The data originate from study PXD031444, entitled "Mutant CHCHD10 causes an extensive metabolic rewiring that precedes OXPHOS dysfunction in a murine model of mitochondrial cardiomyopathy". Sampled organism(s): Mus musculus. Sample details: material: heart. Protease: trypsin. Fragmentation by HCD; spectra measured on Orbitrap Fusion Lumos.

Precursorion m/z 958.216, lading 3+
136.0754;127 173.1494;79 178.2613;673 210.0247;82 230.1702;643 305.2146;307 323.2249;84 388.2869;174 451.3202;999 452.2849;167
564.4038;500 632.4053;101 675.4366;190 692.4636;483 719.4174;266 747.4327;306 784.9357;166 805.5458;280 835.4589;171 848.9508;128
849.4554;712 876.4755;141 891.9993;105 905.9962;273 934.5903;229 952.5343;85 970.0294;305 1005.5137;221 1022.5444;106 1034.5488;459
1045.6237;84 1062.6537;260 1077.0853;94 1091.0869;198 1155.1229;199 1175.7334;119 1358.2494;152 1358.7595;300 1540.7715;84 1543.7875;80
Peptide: AQK[TMTpro]DEEK[TMTpro]MEIQEIQLK[TMTpro] (confident)
Modified residues: a TMTpro tag on K3, a TMTpro tag on K7 and a TMTpro tag on K16
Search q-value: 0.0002
Residues whose order the peaks leave open: A1-K3
Annotated peaks:
- whole tag, 305.2146
- y1, 451.3202
- y2, 564.4038
- b3, 632.4053
- y3-NH3, 675.4366
- y3, 692.4636
- b7 2+, 719.4174
- b4, 747.4327
- b8 2+, 784.9357
- y4, 805.5458
- b9 2+, 849.4554
- b5, 876.4755
- b10 2+, 905.9962
- y5, 934.5903
- parent-NH3 3+, 952.5343
- b11 2+, 970.0294
- b6, 1005.5137
- b12 2+, 1034.5488
- y6-NH3, 1045.6237
- y6, 1062.6537
- b13 2+, 1091.0869
- b14 2+, 1155.1229
- y7, 1175.7334